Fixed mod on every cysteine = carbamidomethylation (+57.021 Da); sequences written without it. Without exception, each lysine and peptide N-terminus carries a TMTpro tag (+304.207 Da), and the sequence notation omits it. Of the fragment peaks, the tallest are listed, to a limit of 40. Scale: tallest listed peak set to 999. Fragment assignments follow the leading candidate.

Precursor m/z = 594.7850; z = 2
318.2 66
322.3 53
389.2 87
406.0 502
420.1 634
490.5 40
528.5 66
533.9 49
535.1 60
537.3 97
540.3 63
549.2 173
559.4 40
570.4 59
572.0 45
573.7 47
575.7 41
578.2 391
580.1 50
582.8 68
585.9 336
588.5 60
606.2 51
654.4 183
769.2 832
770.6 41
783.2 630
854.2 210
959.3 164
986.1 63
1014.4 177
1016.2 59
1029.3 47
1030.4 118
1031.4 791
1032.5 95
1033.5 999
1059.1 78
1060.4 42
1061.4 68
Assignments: y3 406.0, y4 535.1, y5 606.2, y6 769.2, b1 420.1, b3 654.4, b4 783.2, b5 854.2, b6 1014.4, precursor-H2O²⁺ 585.9
First choice: DYAEACR (confidence 99%)
Matched intensity: 47% | Cleavages seen: 6 of 6 | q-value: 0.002 | Source protein: Mitochondrial import inner membrane translocase subunit Tim29 (TIMM29, Q9BSF4) | Organism: Homo sapiens | Precursor neutral mass: 1187.555 Da | Order not fixed by the main ion series: none

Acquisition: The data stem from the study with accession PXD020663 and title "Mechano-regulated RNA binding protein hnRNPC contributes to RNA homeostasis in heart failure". The sample was sourced from Homo sapiens. The peptides result from digestion with trypsin. The mass spectrometer used was Orbitrap Fusion Lumos, with CID as the fragmentation method. Low-resolution MS/MS; allow 0.5 m/z on fragment masses.